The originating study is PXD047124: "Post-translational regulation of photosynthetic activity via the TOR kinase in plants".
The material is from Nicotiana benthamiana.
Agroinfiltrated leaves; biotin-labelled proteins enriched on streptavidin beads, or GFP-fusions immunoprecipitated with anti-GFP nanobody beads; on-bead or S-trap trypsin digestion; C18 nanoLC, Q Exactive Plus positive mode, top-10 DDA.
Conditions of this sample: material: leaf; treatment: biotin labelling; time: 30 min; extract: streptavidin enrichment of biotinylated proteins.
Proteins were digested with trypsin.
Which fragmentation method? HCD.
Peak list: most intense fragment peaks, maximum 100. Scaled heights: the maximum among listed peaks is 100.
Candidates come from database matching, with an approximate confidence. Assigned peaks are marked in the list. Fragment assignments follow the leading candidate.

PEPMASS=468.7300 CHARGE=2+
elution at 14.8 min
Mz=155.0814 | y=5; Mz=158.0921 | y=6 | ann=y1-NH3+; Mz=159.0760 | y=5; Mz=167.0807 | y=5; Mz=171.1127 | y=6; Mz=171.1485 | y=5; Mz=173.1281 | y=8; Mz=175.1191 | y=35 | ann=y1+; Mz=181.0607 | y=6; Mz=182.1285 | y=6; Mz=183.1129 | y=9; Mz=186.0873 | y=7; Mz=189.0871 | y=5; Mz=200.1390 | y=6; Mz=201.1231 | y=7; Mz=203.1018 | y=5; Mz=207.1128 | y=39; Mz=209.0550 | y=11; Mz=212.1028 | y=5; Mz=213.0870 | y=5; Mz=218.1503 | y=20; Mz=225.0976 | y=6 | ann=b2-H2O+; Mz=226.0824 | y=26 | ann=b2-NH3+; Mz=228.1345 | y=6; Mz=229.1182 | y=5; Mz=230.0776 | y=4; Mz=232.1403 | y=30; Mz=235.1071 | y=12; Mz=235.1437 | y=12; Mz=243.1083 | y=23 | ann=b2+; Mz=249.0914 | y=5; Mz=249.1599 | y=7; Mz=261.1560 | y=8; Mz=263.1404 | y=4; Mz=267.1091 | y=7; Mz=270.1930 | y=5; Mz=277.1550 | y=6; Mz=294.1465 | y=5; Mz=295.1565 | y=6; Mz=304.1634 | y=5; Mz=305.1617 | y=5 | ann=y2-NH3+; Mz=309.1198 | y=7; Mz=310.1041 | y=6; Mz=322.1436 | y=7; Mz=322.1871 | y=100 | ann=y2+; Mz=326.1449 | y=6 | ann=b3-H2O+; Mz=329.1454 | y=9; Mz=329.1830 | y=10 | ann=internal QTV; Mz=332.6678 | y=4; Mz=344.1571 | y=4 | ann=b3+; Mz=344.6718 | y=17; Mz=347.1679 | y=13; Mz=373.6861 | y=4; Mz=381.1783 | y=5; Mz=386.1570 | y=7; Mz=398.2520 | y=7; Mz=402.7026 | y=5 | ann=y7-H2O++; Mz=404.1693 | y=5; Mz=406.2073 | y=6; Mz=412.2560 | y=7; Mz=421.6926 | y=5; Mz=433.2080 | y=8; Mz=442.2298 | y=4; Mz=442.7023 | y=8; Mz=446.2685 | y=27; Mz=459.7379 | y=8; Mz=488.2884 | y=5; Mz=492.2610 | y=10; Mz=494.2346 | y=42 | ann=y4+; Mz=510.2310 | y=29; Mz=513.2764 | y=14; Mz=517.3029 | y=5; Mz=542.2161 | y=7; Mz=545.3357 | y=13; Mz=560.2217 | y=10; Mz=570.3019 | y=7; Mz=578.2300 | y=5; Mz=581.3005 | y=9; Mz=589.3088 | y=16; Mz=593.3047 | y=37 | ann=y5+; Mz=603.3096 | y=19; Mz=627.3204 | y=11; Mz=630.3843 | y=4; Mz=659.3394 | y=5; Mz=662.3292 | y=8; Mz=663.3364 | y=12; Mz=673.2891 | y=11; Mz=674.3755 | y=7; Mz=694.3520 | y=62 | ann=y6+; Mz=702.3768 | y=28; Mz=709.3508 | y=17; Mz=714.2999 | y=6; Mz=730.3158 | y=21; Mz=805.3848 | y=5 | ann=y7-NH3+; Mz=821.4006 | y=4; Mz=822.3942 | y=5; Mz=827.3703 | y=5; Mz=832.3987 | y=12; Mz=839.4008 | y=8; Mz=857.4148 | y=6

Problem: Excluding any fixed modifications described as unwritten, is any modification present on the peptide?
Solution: None.

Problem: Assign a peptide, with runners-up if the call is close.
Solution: NQTVGDFR - 0.99
Further peaks fit a co-eluting peptide: RIQDGGTEVVEAK (3+, m/z 467.92): y2+ 218.1503, b2+ 270.1930, b3+ 398.2520, b4+ 513.2764, b5+ 570.3019, b6+ 627.3204, y6+ 674.3755, b8+ 857.4148